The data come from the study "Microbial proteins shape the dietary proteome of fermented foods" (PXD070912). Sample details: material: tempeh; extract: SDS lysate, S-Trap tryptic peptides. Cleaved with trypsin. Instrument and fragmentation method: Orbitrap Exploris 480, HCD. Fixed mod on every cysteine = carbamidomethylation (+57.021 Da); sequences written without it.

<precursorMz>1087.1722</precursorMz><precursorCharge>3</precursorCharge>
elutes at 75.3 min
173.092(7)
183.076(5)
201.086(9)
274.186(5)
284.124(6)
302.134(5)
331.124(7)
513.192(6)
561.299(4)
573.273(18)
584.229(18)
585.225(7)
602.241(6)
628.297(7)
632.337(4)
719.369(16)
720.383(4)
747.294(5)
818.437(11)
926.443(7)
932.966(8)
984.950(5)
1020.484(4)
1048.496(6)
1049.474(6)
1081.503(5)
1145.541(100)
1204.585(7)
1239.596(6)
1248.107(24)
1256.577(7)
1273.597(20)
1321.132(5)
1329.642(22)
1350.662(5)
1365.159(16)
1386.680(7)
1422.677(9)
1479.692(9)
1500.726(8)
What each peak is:
| m/z | ion |
|---|---|
| 274.186 | y2 +VR |
| 561.299 | y5 +TGE |
| 632.337 | y6 +A |
| 719.369 | y7 +S |
| 818.437 | y8 +V |
| 1048.496 | y10 +DD |
| 1145.541 | y11 +P |
| 573.273 | y11^2 |
| 1273.597 | y12 +Q |
| 1386.680 | y13 +I |
| 1500.726 | y14 +N |
| 926.443 | y17^2 +HDV |
| 1204.585 | y22^2 |
| 1248.107 | y23^2 +S |
| 1329.642 | y24^2 +Y |
| 1365.159 | y25^2 +A |
| 1422.677 | y26^2 +N[+0.9840] |
| 1479.692 | y27^2 +N |
| 1020.484 | y28^3 +T |
| 201.086 | b2 +EA |
| 302.134 | b3 +T |
| 602.241 | b6 +NN[+0.9840]A |
| 1256.577 | y12-17 |
| 628.297 | y12-18^2 |
| 1239.596 | y23-17^2 |
| 1321.132 | y24-17^2 |
| 183.076 | b2-18 |
| 284.124 | b3-18 |
| 513.192 | b5-18 |
| 584.229 | b6-18 |
| 747.294 | b7-18 |
| 984.950 | b18-18^2 |
| 1049.474 | b19-17^2 |
| 173.092 | a2 |
| 1081.503 | prec-17^3 |
| 331.124 | int(TNN[+0.9840]) |
Match: EATNN[+0.9840]AYSNTEVIHDVNIQPDDVSATGEVR
How sure: favoured, 65%
Runners-up: EATN[+0.9840]NAYSNTEVIHDVNIQPDDVSATGEVR (outside chance, 35%)
Same sequence; the site is what is uncertain.
Observed mass: 3258.495 Da